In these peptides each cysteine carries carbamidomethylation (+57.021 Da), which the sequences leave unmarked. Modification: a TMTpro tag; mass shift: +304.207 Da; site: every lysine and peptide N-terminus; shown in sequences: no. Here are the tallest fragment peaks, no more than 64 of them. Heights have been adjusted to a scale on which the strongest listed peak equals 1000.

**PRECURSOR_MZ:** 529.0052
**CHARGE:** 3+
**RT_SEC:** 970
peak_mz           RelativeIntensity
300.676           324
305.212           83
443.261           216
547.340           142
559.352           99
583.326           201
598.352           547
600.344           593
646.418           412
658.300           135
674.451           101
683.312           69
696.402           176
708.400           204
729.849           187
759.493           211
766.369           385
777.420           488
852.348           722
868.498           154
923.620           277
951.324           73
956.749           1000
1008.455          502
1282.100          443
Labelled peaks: y5 = 600.344 | y5^2 = 300.676 | b3 +ILD = 646.418 | b4 +L = 759.493 | y5-17 = 583.326 | y6-17 = 696.402 | cleaved tag = 305.212
Possible identities: {"ILDLLIPLTNR": "probable, 90%"}
Modifications: only the fixed ones
Formula: C67[13C]7H130N16[15N]2O19
Calculated monoisotopic mass: 1583.9935 Da
Mass error: +0.2 ppm
Explained intensity: 26%
Bonds covered: 3 of 10
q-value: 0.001
Organism: Homo sapiens
Measured neutral mass: 1583.994 Da

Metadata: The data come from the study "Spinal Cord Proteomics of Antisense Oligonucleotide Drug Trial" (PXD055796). Species of origin: Homo sapiens. Sample conditions: run type: fraction series; material: spinal cord tissue; extract: high-pH reversed-phase peptide fraction; fraction: 60. Cleavage enzyme: trypsin. The peptide ions were fragmented by HCD; the mass spectrometer was Orbitrap Astral.